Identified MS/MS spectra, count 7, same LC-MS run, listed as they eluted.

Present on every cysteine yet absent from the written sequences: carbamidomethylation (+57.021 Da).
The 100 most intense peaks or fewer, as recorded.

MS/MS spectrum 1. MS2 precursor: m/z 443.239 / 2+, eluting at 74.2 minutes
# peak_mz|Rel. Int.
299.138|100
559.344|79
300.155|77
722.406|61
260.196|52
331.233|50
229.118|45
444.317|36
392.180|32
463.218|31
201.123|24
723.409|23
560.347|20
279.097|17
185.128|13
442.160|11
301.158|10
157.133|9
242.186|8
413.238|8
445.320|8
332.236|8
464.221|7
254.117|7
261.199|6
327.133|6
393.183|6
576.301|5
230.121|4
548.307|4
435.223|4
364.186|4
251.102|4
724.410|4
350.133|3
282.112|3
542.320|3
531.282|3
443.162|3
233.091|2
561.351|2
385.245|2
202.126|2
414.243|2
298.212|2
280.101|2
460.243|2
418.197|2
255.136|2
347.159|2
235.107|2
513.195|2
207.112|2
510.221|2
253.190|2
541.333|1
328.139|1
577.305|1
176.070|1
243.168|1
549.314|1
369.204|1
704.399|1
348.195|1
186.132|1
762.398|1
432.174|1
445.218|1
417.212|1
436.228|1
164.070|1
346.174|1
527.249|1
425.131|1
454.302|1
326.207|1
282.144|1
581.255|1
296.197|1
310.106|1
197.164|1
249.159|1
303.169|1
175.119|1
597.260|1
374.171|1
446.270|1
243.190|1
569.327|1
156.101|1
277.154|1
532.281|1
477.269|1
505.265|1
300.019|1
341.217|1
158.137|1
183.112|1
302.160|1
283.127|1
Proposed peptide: YYDIALK
Match probability: 0.99
What each peak is: {"157.133": "int IA-CO", "158.137": "int IA-CO 13C", "185.128": "int IA", "186.132": "int IA 13C", "201.123": "int DI-CO", "202.126": "int DI-CO 13C", "229.118": "int DI", "230.121": "int DI 13C", "242.186": "y2-H2O", "243.168": "y2-NH3", "243.190": "y2-H2O 13C", "251.102": "int YD-CO", "260.196": "y2", "261.199": "y2 13C", "279.097": "int YD", "280.101": "int YD 13C", "298.212": "int IAL", "299.138": "a2", "300.155": "int DIA", "301.158": "int DIA 13C", "302.160": "int DIA 13C2", "327.133": "b2", "328.139": "b2 13C", "331.233": "y3", "332.236": "y3 13C", "392.180": "int YDI", "393.183": "int YDI 13C", "413.238": "int DIAL", "414.243": "int DIAL 13C", "463.218": "int YDIA", "464.221": "int YDIA 13C", "541.333": "y5-H2O", "542.320": "y5-NH3", "559.344": "y5", "560.347": "y5 13C", "561.351": "y5 13C2", "704.399": "y6-H2O", "722.406": "y6", "723.409": "y6 13C", "724.410": "y6 13C2"}

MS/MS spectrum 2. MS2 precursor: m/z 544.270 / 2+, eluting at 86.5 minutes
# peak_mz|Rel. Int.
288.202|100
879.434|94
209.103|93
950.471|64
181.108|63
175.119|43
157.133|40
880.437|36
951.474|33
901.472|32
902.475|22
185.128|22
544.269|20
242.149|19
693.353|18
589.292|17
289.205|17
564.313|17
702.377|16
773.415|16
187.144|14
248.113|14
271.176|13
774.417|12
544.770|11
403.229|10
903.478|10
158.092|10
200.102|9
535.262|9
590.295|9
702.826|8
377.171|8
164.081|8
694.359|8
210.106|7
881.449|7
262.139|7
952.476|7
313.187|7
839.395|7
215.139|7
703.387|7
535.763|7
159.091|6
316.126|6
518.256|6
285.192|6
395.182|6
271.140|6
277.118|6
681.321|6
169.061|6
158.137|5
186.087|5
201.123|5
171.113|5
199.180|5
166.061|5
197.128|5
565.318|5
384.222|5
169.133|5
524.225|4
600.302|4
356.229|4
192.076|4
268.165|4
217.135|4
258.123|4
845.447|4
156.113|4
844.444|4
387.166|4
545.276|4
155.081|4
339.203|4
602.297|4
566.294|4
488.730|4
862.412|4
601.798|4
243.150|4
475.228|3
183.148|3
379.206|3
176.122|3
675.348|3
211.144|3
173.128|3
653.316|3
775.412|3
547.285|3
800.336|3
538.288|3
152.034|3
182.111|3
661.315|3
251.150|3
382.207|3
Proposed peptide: HAWEFELR
Match probability: 0.99
What each peak is: {"158.092": "y1-NH3", "159.091": "imm(W)", "175.119": "y1", "176.122": "y1 13C", "181.108": "a2", "182.111": "a2 13C", "209.103": "b2", "210.106": "b2 13C", "258.123": "int AW", "271.176": "y2-NH3", "277.118": "int EF", "288.202": "y2", "289.205": "y2 13C", "316.126": "int WE", "377.171": "b3-H2O", "387.166": "int AWE", "395.182": "b3", "524.225": "b4", "535.262": "prec-H2O²⁺", "535.763": "prec-H2O²⁺ 13C", "544.269": "prec²⁺", "544.770": "prec²⁺ 13C", "545.276": "prec²⁺ 13C2", "547.285": "y4-NH3", "564.313": "y4", "565.318": "y4 13C", "675.348": "y5-H2O", "693.353": "y5", "694.359": "y5 13C", "800.336": "b6", "862.412": "y6-NH3", "879.434": "y6", "880.437": "y6 13C", "950.471": "y7", "951.474": "y7 13C", "952.476": "y7 13C2"}
Looks chimeric with: ALGAALADDLR (2+, m/z 543.30): b2 185.128, b3 242.149, b4 313.187, b5 384.222, y3 403.229, y4 518.256, y5 589.292, y6 702.377, y7 773.415, y9 901.472

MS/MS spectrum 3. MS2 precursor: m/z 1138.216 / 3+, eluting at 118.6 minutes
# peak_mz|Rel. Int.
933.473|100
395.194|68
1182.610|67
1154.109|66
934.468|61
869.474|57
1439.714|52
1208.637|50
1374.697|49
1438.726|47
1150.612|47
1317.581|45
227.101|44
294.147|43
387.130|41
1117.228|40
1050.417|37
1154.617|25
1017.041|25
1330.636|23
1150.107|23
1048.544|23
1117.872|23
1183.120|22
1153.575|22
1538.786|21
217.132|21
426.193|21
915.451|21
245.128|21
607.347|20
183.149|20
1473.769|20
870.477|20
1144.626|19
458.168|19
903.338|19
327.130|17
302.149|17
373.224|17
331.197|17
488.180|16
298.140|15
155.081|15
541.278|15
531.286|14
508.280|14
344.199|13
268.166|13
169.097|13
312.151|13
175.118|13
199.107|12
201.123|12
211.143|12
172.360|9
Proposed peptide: APECTTENFGPIGTGPFVVTEFKPNDVITM(+15.99)K
Match probability: 0.90
What each peak is: {"169.097": "b2", "268.166": "int GPI", "294.147": "y2", "298.140": "b3", "302.149": "int FGP", "327.130": "int PND", "331.197": "y3-CH4SO", "344.199": "int PFV", "373.224": "int FKP", "387.130": "int PEC", "395.194": "y3", "458.168": "b4", "488.180": "int PECT", "508.280": "y4", "531.286": "y9²⁺", "607.347": "y5", "869.474": "y8-CH4SO", "870.477": "y8-CH4SO 13C", "903.338": "b8", "915.451": "y8-H2O", "933.473": "y8", "934.468": "y8 13C", "1048.544": "y19²⁺", "1050.417": "b9", "1208.637": "y10", "1317.581": "b12", "1438.726": "y12"}

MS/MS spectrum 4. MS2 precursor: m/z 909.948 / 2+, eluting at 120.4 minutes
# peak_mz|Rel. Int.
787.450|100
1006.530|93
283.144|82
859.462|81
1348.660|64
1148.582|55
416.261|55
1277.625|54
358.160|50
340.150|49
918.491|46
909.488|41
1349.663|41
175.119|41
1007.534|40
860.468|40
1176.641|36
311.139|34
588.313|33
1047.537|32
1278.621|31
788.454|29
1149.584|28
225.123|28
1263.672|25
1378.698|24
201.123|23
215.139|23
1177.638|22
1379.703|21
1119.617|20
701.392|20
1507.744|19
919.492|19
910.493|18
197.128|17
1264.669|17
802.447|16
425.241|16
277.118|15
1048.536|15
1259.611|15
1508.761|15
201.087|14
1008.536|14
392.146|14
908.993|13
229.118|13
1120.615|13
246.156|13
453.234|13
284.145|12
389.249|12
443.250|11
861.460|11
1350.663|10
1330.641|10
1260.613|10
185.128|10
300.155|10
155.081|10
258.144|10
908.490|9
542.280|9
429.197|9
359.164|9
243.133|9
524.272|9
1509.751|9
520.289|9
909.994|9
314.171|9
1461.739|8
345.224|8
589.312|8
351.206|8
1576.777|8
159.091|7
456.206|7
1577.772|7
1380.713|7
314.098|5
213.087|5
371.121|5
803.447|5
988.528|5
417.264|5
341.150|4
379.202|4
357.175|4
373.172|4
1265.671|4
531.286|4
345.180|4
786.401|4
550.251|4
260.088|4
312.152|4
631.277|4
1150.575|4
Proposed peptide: ELDIAETEMPGLMTLR
Match probability: 0.99
What each peak is: {"155.081": "int PG", "175.119": "y1", "185.128": "int IA", "201.087": "int AE", "201.123": "int LD-CO", "215.139": "a2", "225.123": "b2-H2O", "229.118": "int LD", "243.133": "b2", "300.155": "int DIA", "314.171": "int IAE", "340.150": "b3-H2O", "341.150": "b3-H2O 13C", "358.160": "b3", "359.164": "b3 13C", "389.249": "y3", "429.197": "int DIAE", "453.234": "b4-H2O", "520.289": "y4", "524.272": "y9²⁺", "542.280": "b5", "787.450": "y7", "788.454": "y7 13C", "918.491": "y8", "919.492": "y8 13C", "1047.537": "y9", "1048.536": "y9 13C", "1148.582": "y10", "1149.584": "y10 13C", "1259.611": "y11-H2O", "1260.613": "y11-H2O 13C", "1277.625": "y11", "1278.621": "y11 13C", "1330.641": "y12-H2O", "1348.660": "y12", "1349.663": "y12 13C", "1350.663": "y12 13C2", "1461.739": "y13", "1576.777": "y14", "1577.772": "y14 13C"}

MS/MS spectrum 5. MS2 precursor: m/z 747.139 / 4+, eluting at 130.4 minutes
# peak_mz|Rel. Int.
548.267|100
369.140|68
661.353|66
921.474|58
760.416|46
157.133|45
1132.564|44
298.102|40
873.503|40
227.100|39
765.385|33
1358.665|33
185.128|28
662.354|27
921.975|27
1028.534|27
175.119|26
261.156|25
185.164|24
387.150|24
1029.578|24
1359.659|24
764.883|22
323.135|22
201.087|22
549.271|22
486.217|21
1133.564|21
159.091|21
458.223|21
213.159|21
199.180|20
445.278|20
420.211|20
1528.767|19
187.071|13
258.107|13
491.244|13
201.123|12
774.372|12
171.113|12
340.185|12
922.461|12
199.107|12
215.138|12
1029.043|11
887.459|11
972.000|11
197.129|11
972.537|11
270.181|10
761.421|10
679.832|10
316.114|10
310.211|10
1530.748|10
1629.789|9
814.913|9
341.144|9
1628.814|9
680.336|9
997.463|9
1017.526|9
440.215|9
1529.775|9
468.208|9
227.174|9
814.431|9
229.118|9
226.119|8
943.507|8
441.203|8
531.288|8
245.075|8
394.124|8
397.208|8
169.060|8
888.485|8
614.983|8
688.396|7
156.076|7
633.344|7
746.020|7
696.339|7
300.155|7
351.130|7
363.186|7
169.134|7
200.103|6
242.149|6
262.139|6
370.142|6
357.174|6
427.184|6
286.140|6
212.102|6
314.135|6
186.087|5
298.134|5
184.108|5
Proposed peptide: EGEAVPEIIAHVQEDPEIGVLVLGAGTDK
Match probability: 0.90
What each peak is: {"169.060": "b2-H2O", "186.087": "int GAG", "187.071": "b2", "242.149": "int LGA", "258.107": "int GEA", "262.139": "y2", "270.181": "int IGV", "298.102": "b3-H2O", "300.155": "int EAV", "316.114": "b3", "340.185": "int PEI", "357.174": "int VQE", "363.186": "y3", "369.140": "b4-H2O", "370.142": "b4-H2O 13C", "387.150": "b4", "397.208": "int EAVP", "420.211": "y4", "458.223": "a5", "468.208": "b5-H2O", "486.217": "b5", "491.244": "y5", "548.267": "y6", "549.271": "y6 13C", "661.353": "y7", "662.354": "y7 13C", "760.416": "y8", "761.421": "y8 13C", "873.503": "y9", "1029.578": "y11"}

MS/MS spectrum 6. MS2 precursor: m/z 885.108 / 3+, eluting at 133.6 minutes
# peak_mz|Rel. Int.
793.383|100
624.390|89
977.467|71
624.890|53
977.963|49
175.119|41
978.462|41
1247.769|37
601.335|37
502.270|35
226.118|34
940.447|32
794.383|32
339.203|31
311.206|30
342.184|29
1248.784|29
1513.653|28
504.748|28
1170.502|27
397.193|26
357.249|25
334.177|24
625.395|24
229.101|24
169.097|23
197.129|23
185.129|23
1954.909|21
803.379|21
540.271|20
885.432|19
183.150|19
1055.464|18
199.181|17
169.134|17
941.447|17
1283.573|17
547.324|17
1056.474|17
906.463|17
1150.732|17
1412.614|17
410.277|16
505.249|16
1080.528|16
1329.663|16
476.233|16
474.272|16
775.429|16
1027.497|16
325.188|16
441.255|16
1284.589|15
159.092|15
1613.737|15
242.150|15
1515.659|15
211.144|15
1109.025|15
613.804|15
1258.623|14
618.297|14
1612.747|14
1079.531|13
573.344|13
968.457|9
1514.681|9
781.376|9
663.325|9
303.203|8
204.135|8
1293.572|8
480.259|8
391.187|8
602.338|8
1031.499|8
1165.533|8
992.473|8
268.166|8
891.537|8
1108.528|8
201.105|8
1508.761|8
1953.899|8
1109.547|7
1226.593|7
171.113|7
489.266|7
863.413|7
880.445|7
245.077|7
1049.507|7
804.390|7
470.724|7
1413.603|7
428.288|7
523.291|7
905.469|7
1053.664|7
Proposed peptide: VPAGLYVPMIVTEIDDHGQAAWDR
Match probability: 0.99
What each peak is: {"159.092": "imm(W)", "169.134": "a2", "175.119": "y1", "197.129": "b2", "226.118": "int PAG", "242.150": "int AGL", "268.166": "b3", "325.188": "b4", "334.177": "int GLY", "339.203": "int PAGL", "342.184": "int PMI", "441.255": "int VPMI", "470.724": "y8²⁺", "476.233": "y3", "502.270": "int PAGLY", "573.344": "a6", "601.335": "b6", "602.338": "b6 13C", "618.297": "y5", "803.379": "y7", "863.413": "y15²⁺", "940.447": "y8", "941.447": "y8 13C", "968.457": "y17-H2O²⁺", "977.467": "y17²⁺", "977.963": "y17²⁺ 13C", "978.462": "y17²⁺ 13C2", "1055.464": "y9", "1056.474": "y9 13C", "1080.528": "b21-H2O²⁺", "1108.528": "y19²⁺", "1109.025": "y19²⁺ 13C", "1170.502": "y10", "1283.573": "y11", "1412.614": "y12", "1513.653": "y13", "1612.747": "y14", "1613.737": "y14 13C", "1953.899": "y17"}

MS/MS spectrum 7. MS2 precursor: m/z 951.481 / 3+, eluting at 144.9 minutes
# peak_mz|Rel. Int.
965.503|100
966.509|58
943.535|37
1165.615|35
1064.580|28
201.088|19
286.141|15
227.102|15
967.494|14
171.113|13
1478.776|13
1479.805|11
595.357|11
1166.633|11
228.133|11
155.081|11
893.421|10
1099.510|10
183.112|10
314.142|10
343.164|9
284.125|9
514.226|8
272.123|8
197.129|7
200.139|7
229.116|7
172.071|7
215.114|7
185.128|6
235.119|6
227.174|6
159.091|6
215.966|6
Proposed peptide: GGGAAEAAEALAEYIAELTVPEGSPHITK
Match probability: 0.90
What each peak is: {"172.071": "b3", "185.128": "int AL", "197.129": "int VP", "201.088": "int AE", "227.102": "int PE", "235.119": "int PH", "272.123": "int AAE", "284.125": "int PEG", "314.142": "b5", "514.226": "b7", "595.357": "y5", "965.503": "y9", "966.509": "y9 13C", "1064.580": "y10", "1165.615": "y11", "1478.776": "y14"}

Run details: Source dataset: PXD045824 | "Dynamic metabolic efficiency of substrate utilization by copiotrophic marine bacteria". Organisms in this study: Alteromonas macleodii and Ruegeria pomeroyi DSS-3. Experimental condition: strain: DSS-3; material: cells; medium: acetate. Enzyme: trypsin. The instrument in this experiment was Orbitrap Fusion.